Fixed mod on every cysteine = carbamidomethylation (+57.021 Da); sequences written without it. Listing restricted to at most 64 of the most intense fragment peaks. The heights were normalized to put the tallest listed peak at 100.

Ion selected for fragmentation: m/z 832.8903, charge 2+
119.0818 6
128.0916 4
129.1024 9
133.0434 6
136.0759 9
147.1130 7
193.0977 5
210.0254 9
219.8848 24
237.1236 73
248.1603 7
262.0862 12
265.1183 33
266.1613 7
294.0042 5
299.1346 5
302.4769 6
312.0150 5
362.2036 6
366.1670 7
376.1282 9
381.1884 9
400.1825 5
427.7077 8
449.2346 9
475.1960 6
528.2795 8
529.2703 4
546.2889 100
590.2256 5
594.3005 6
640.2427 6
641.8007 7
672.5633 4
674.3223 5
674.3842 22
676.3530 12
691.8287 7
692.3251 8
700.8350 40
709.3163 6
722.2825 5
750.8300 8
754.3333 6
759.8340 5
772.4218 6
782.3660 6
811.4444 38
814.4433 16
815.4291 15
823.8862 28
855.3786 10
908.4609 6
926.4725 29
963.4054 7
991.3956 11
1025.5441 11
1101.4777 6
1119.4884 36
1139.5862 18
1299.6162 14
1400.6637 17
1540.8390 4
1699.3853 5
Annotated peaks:
y(5): 546.2889
a(2): 237.1236
y(12)++: 700.8350
y(7): 811.4444
b(9): 1119.4884
b(2): 265.1183
y(8): 926.4725
p-H2O++: 823.8862
y(6): 674.3842
y(10): 1139.5862
y(12): 1400.6637
y(11): 1299.6162
internal TC: 262.0862
b(8): 991.3956
y(9): 1025.5441
internal TCN: 376.1282
internal DHK: 381.1884
y(1)-H2O: 129.1024
immonium Y: 136.0759
y(4): 449.2346
y(12)-NH3++: 692.3251
b(13)-H2O++: 750.8300
y(5)-H2O: 528.2795
y(12)-H2O++: 691.8287
internal HK: 266.1613
a(8): 963.4054
y(11)-NH3++: 641.8007
y(1): 147.1130
b(3): 366.1670
y(2): 248.1603
b(5): 640.2427
b(12)++: 709.3163
y(13)++: 782.3660
y(8)-H2O: 908.4609
y(3): 362.2036
immonium C(cam): 133.0434
b(9)-H2O: 1101.4777
internal TCNV: 475.1960
b(13)++: 759.8340
internal PSNT: 400.1825
b(6)-NH3: 722.2825
internal PSN: 299.1346
Peptide call: TYTCNVDHKPSNTK
Estimated probability: 99%
Also possible: none
Mods: only the fixed ones
Molecular formula: C69H109N21O25S
Calculated monoisotopic mass: 1663.7624 Da
Precursor mass error: +2.2 ppm
Order taken from the database: none

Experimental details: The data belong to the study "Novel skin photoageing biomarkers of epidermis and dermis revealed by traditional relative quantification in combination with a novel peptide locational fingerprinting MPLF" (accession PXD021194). The sample material stems from Homo sapiens. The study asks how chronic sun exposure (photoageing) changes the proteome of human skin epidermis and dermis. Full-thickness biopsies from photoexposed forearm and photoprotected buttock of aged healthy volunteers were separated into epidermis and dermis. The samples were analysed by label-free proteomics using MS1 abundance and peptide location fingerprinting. Enzyme: trypsin. Instrument | Q Exactive.